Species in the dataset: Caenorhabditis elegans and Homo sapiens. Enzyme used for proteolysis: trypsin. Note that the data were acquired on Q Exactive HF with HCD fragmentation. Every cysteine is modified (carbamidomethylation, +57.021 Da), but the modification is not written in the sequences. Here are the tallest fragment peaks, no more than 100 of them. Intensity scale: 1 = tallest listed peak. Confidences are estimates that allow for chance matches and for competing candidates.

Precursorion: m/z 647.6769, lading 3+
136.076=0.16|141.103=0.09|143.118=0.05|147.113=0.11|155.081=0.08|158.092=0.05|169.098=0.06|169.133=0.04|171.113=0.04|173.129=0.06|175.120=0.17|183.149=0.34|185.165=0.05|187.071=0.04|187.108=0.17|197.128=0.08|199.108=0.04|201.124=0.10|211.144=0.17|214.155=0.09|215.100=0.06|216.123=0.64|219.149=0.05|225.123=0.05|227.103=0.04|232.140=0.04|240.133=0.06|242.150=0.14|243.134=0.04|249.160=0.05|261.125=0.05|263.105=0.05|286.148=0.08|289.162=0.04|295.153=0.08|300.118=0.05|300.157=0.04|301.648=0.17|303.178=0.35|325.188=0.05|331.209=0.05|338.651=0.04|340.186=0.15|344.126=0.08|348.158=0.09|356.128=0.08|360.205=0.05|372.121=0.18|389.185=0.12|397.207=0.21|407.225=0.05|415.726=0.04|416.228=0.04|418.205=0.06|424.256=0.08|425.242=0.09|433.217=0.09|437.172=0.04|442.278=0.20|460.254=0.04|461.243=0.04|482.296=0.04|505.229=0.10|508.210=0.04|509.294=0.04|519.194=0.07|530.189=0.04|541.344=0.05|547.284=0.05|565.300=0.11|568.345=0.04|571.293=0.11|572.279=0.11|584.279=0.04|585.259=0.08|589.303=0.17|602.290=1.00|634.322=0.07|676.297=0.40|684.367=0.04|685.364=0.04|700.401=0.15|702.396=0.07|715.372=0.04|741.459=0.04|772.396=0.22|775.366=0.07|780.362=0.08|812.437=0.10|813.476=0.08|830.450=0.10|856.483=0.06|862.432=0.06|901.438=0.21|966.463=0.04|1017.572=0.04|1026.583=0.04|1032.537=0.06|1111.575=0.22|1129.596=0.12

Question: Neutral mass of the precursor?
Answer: 1940.009 Da = 3 × (m/z − 1.00728).

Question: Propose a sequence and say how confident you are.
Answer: {"QITVM[Oxidation]LQPLEGIPSDAGR": 0.99}

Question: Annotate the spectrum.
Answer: y1 = 175.120, y2 = 232.140, y3 = 303.178, y4 = 418.205, y6 = 602.290, y6^2 = 301.648, y7 = 715.372, y8 = 772.396, y9 = 901.438, y11 = 1111.575, b2 = 242.150, b5 = 589.303, b7 = 830.450, y1-17 = 158.092, y3-17 = 286.148, y6-18 = 584.279, y6-17 = 585.259, y11-18^2 = 547.284, b2-17 = 225.123, b3-18 = 325.188, b4-18 = 424.256, b4-17 = 425.242, b5-18 = 571.293, b5-17 = 572.279, b6-17 = 685.364, b7-18 = 812.437, a2 = 214.155, internal-PSD = 300.118, internal-LEG = 300.157, internal-PLE = 340.186, internal-TVM[Oxidation] = 348.158, internal-M[Oxidation]LQ = 389.185, internal-PLEG = 397.207, internal-ITVM[Oxidation] = 461.243

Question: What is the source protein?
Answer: Major sperm protein (vpr-1, O44782, Caenorhabditis elegans), residues 68 to 85.